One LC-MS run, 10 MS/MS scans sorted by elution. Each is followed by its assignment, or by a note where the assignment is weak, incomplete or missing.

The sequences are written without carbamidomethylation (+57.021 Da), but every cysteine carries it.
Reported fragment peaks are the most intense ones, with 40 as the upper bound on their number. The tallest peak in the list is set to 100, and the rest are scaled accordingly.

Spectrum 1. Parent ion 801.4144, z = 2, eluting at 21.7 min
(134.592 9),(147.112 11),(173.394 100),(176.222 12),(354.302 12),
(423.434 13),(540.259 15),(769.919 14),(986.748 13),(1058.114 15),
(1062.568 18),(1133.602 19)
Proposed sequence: M(ox)IHAAPETTSTIVSK
Confidence in the match: 0.60
Other possibilities: -
Fragment ions: y(1) 147.112, b(5) 540.259, y(10) 1062.568, y(11) 1133.602

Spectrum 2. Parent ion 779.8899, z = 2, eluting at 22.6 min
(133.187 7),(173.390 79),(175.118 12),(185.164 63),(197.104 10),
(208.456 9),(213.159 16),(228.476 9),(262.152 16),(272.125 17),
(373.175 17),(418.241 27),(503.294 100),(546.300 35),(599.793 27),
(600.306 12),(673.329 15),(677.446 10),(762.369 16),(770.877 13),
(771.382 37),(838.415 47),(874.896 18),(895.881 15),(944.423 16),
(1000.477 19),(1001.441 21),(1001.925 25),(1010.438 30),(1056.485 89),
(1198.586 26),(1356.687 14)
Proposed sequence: GRFPTGGGPNDAGLSR
Confidence in the match: 0.90
Other possibilities: -
Modifications: none
Matched intensity: 42%
Protein: L-glyceraldehyde 3-phosphate reductase (gpr4, A0A0D8FRD9)
Fragment ions: y(1) 175.118, b(2)-NH3 197.104, y(2) 262.152, y(5) 503.294, y(13)++ 599.793, y(6)-H2O 600.306, precursor-H2O++ 770.877, precursor-NH3++ 771.382, y(11) 1000.477, b(11) 1056.485, y(13) 1198.586

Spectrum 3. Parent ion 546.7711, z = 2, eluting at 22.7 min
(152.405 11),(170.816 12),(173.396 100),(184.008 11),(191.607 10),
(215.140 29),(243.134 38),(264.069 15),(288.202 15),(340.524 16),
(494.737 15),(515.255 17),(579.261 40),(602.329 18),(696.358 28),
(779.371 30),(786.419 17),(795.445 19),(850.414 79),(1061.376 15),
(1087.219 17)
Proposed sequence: IEASLGEM(ox)AR
Confidence in the match: 0.90
Other possibilities: -
Modifications: oxidation on M8
Matched intensity: 42%
Protein: Uncharacterized protein (FEAC_07730, A0A0D8FWN4)
Fragment ions: a(2) 215.140, b(2) 243.134, y(5)-CH4SO 515.255, y(5) 579.261, y(7) 779.371, y(8) 850.414

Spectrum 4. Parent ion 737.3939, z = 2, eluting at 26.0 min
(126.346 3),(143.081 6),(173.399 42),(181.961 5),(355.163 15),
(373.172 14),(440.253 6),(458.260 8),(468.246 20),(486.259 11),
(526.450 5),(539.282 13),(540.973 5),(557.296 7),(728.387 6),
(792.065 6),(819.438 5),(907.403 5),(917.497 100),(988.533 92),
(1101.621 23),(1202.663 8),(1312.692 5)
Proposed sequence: AAETIAPTATEAISK
Confidence in the match: 0.90
Other possibilities: -
Modifications: none
Matched intensity: 79%
Protein: DUF885 domain-containing protein (FEAC_05090, A0A0D8FX93)
Fragment ions: b(2) 143.081, b(4)-H2O 355.163, b(4) 373.172, a(5) 458.260, b(5)-H2O 468.246, b(5) 486.259, b(6)-H2O 539.282, b(6) 557.296, precursor-H2O++ 728.387, y(9) 917.497, y(10) 988.533, y(11) 1101.621, y(12) 1202.663

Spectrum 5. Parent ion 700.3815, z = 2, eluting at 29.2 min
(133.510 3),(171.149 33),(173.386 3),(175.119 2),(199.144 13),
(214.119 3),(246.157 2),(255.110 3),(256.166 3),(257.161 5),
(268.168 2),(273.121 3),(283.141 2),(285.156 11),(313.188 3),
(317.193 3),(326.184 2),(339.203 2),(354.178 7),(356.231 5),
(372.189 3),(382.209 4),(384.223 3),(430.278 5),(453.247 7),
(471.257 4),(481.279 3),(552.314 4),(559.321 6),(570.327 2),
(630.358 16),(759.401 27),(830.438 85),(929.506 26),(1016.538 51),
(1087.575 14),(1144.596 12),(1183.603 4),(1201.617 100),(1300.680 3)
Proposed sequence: VVGGASVAEAELAAR
Confidence in the match: 0.99
Other possibilities: -
Modifications: none
Matched intensity: 92%
Protein: Arginine biosynthesis bifunctional protein ArgJ (argJ, A0A0D8FSV9)
Fragment ions: a(2) 171.149, y(1) 175.119, b(2) 199.144, internal VGG 214.119, y(2) 246.157, b(3) 256.166, internal GGAS 273.121, internal VGGA 285.156, b(4) 313.188, y(3) 317.193, a(5) 356.231, b(5) 384.223, y(4) 430.278, b(6)-H2O 453.247, b(6) 471.257, b(7)-H2O 552.314, y(5) 559.321, b(7) 570.327, y(6) 630.358, y(7) 759.401, y(8) 830.438, y(9) 929.506, y(10) 1016.538, y(11) 1087.575, y(12) 1144.596, y(13)-H2O 1183.603, y(13) 1201.617, y(14) 1300.680

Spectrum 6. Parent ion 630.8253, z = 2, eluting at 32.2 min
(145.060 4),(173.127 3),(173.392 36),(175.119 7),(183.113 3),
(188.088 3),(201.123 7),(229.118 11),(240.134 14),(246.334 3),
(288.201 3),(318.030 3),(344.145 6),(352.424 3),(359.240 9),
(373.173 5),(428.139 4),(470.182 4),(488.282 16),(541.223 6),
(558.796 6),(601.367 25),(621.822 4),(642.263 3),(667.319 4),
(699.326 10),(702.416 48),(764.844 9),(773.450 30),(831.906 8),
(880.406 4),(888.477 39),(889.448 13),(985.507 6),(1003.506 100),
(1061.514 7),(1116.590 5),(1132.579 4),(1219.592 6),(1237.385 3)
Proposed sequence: GSIDDATLEALR
Confidence in the match: 0.99
Other possibilities: -
Modifications: none
Matched intensity: 72%
Protein: Phosphatidate cytidylyltransferase (cdsA, A0A0D8FVX6)
Fragment ions: b(2) 145.060, internal SI-CO 173.127, y(1) 175.119, internal SI-H2O 183.113, internal SI 201.123, internal ID 229.118, b(3)-H2O 240.134, y(2) 288.201, internal IDD 344.145, y(3) 359.240, b(4) 373.173, y(4) 488.282, b(6)-H2O 541.223, y(10)++ 558.796, y(5) 601.367, precursor-H2O++ 621.822, y(6) 702.416, y(7) 773.450, y(8) 888.477, y(9) 1003.506, y(10) 1116.590

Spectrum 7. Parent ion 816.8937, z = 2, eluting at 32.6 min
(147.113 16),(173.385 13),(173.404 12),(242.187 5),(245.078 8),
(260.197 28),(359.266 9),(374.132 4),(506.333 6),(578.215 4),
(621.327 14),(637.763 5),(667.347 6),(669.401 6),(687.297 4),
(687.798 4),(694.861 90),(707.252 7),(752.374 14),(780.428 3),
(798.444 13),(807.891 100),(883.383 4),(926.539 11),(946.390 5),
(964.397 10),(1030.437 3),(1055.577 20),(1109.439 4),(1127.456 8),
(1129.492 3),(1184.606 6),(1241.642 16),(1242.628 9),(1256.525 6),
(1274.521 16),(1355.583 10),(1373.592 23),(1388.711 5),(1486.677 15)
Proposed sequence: EDFGEEKEYFVLK
Confidence in the match: 0.99
Other possibilities: -
Modifications: none
Matched intensity: 90%
Protein: RNA polymerase-binding transcription factor CarD (carD, A0A0D8FXJ4)
Fragment ions: y(1) 147.113, y(2)-H2O 242.187, b(2) 245.078, y(2) 260.197, y(3) 359.266, b(3)-H2O 374.132, y(4) 506.333, b(5) 578.215, y(10)++ 621.327, b(10)++ 637.763, y(5) 669.401, b(11)++ 687.297, b(11)++ isotope 687.798, y(11)++ 694.861, b(6) 707.252, y(12)++ 752.374, y(6)-H2O 780.428, y(6) 798.444, precursor-H2O++ 807.891, y(7) 926.539, b(8)-H2O 946.390, b(8) 964.397, y(8) 1055.577, b(9)-H2O 1109.439, b(9) 1127.456, y(10) 1241.642, b(10)-H2O 1256.525, b(10) 1274.521, b(11)-H2O 1355.583, b(11) 1373.592, y(11) 1388.711, b(12) 1486.677

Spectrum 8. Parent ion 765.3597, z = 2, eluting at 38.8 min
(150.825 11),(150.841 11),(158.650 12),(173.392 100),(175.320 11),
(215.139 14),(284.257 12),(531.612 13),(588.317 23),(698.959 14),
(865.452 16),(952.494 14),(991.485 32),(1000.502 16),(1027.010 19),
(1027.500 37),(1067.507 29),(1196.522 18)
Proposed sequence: VSFEDSFETELAR
Confidence in the match: 0.90
Other possibilities: -
Modifications: none
Matched intensity: 16%
Protein: Polyribonucleotide nucleotidyltransferase (pnp, A0A0D8FYI0)
Fragment ions: y(7) 865.452, y(9) 1067.507, y(10) 1196.522

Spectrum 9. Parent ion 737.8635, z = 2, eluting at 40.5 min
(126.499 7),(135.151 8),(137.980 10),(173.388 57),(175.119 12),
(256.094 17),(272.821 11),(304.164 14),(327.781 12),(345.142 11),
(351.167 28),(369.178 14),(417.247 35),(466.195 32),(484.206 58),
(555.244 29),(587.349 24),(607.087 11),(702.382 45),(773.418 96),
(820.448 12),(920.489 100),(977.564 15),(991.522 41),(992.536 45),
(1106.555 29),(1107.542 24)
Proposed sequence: (pyro)-QVGTDAFADAVIER
Confidence in the match: 0.99
Other possibilities: -
Modifications: cyclisation to pyroglutamate on the N-terminus
Matched intensity: 71%
Protein: Isocitrate dehydrogenase [NADP] (icd1, A0A0D8FWG7)
Fragment ions: y(1) 175.119, y(2) 304.164, internal GTDA 345.142, b(4)-H2O 351.167, b(4) 369.178, y(3) 417.247, b(5)-H2O 466.195, b(5) 484.206, b(6) 555.244, y(5) 587.349, y(6) 702.382, y(7) 773.418, y(8) 920.489, y(9) 991.522, y(10) 1106.555

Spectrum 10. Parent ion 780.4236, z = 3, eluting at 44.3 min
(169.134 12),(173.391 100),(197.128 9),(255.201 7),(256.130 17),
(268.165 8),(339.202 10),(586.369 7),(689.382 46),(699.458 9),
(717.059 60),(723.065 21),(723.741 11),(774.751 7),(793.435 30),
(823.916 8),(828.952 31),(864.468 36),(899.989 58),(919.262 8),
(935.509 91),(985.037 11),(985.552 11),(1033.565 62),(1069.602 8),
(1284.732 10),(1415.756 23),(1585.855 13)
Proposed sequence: ATTPVAAAAGIMSFDHVILIAGGR
Confidence in the match: 0.90
Other possibilities: -
Modifications: none
Matched intensity: 69%
Protein: UDP-N-acetylmuramoylalanine--D-glutamate ligase (murD, A0A0D8FU34)
Fragment ions: internal PV-CO 169.134, internal PV 197.128, b(3)-H2O 256.130, internal PVA 268.165, internal PVAA 339.202, y(6) 586.369, y(21)+++ 689.382, y(7) 699.458, y(22)+++ 723.065, precursor-NH3+++ 774.751, y(15)++ 793.435, y(16)++ 828.952, y(17)++ 864.468, y(18)++ 899.989, y(19)++ 935.509, y(20)++ 985.037, y(21)++ 1033.565, y(13) 1415.756, y(15) 1585.855

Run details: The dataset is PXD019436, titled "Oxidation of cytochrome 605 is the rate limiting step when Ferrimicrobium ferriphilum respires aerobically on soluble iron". Sample origin: Ferrimicrobium acidiphilum DSM 19497. The sample: run type: fraction series; strain: DSM 19497; material: cells; fraction: basic reverse phase fraction 06. The digest was prepared with trypsin. Fragmentation was carried out by HCD, with Orbitrap Fusion as the instrument.